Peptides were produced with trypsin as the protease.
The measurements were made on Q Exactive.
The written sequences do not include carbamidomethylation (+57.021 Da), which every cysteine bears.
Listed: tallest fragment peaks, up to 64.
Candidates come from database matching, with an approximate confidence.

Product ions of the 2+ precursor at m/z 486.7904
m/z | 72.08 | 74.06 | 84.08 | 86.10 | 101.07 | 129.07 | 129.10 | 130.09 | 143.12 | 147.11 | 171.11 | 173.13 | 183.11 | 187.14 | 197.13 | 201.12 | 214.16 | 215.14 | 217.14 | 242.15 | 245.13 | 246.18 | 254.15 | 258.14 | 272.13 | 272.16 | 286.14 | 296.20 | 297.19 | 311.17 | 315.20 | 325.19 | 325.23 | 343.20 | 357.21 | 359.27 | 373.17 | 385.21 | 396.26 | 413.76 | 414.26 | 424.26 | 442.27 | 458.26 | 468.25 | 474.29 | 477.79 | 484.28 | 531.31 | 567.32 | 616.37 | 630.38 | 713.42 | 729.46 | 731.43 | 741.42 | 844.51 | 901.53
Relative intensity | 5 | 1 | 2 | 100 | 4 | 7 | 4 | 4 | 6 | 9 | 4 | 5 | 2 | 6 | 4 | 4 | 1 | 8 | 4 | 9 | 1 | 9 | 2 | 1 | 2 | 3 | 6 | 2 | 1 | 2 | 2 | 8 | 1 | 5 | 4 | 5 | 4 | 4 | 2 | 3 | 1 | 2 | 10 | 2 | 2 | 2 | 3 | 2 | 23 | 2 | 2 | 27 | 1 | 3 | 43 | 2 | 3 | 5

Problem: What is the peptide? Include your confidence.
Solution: AGLTVGDIVK [0.99]

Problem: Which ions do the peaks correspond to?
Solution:
m/z 72.08: immonium V
m/z 74.06: immonium T
m/z 84.08: immonium K-NH3
m/z 86.10: immonium L/I
m/z 101.07: a2
m/z 129.07: b2
m/z 129.10: y1-H2O
m/z 130.09: y1-NH3
m/z 143.12: internal GL-CO
m/z 147.11: y1
m/z 171.11: internal GL
m/z 173.13: internal TV-CO
m/z 183.11: internal TV-H2O
m/z 187.14: internal LT-CO
m/z 197.13: internal LT-H2O
m/z 201.12: internal TV
m/z 214.16: a3
m/z 215.14: internal LT
m/z 242.15: b3
m/z 246.18: y2
m/z 254.15: internal GLT-H2O
m/z 258.14: internal TVG
m/z 272.13: internal VGD
m/z 272.16: internal GLT
m/z 286.14: internal GDI
m/z 315.20: a4
m/z 325.19: b4-H2O
m/z 343.20: b4
m/z 357.21: y7-H2O++
m/z 359.27: y3
m/z 373.17: internal TVGD
m/z 385.21: internal VGDI
m/z 413.76: y8-H2O++
m/z 414.26: y8-H2O++ M+1
m/z 424.26: b5-H2O
m/z 442.27: b5
m/z 474.29: y4
m/z 477.79: precursor-H2O++
m/z 531.31: y5
m/z 630.38: y6
m/z 713.42: y7-H2O
m/z 731.43: y7
m/z 844.51: y8
m/z 901.53: y9

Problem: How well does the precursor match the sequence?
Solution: Calculation gives m/z 486.7898, hence an error of +1.1 ppm.

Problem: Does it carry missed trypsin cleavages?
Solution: No missed sites.

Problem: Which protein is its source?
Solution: 2-iminobutanoate/2-iminopropanoate deaminase (GPY51_10205, A0A6L9JJ09), residues 64 to 73.

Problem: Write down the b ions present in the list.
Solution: b2, b3, b4 and b5.